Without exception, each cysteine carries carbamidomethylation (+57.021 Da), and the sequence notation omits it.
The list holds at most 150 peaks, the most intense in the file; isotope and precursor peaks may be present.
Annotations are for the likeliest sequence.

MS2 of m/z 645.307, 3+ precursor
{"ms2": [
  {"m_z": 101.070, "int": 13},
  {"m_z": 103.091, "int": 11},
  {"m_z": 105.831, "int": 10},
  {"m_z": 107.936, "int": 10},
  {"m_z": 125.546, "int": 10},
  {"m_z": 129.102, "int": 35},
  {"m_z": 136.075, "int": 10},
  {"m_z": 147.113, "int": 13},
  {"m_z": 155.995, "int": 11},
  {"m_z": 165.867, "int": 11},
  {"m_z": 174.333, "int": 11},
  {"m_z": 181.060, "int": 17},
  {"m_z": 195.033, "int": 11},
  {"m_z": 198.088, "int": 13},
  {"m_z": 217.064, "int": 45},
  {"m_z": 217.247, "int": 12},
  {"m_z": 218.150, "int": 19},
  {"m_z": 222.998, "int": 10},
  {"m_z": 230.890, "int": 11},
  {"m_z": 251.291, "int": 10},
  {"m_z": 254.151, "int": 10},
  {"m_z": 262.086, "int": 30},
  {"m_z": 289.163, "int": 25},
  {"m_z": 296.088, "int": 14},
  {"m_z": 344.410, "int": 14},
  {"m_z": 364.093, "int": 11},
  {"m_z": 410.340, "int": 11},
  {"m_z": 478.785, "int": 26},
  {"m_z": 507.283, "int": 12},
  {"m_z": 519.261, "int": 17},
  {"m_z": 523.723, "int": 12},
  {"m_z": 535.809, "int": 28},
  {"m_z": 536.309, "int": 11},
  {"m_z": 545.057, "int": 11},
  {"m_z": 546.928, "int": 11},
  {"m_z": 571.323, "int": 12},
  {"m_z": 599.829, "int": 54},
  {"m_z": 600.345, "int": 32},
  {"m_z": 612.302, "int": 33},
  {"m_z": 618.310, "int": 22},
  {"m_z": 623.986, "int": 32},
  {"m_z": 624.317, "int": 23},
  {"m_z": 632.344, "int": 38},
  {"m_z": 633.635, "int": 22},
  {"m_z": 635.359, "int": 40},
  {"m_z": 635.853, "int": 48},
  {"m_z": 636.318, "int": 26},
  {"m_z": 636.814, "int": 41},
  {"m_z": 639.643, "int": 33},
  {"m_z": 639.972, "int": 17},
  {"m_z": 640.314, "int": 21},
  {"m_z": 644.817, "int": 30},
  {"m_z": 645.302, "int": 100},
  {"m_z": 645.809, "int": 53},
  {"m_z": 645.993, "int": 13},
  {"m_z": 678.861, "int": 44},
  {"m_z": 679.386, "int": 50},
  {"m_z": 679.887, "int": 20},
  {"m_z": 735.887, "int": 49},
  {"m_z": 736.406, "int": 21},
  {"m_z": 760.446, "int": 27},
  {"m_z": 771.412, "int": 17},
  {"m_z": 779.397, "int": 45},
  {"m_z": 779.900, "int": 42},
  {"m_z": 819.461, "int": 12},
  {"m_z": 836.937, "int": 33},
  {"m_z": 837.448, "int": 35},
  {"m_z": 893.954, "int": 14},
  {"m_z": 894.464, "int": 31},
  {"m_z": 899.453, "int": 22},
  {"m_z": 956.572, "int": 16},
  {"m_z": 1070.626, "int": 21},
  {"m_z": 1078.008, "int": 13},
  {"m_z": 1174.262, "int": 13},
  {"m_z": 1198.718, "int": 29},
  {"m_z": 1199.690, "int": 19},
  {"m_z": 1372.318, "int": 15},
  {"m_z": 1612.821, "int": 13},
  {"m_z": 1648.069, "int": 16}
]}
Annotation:
ion	m/z
y2 +NR	289.163
y4 +TE	519.261
y5 +I	632.344
y6 +K	760.446
y8 +PV	956.572
y8++	478.785
y9++ +G	507.283
y10++ +G	535.809
y11++ +A	571.323
y12++ +G	599.829
y13++ +A	635.359
y14++ +S	678.861
y15++ +N	735.887
y16++ +S	779.397
y18++ +ND	893.954
b2 +M[Oxidation]N	262.086
b2-CH4SO	198.088
precursor-NH3+++	639.643
internal-GPV	254.151
y10++ 13C	536.309
precursor-NH3+++ 13C	639.972
y16++ 13C	779.900
Leading candidate: M[Oxidation]NDSNSAGAGGPVKITENR
Reliability: 99%
Other contenders: -
Theoretical neutral mass: 1932.8960 Da
Intensity explained: 33%
Bond coverage: 15 of 18
Source protein: Ras-related protein Rab-8B (RAB8B, Q92930)
Location: 177-195
Taxon: Homo sapiens
Neutral mass: 1932.899 Da
Order taken from the database: P12-V13, T16-E17, N18-R19

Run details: The specimen is from Homo sapiens. Proteolysis: trypsin. Ion dissociation was performed by HCD.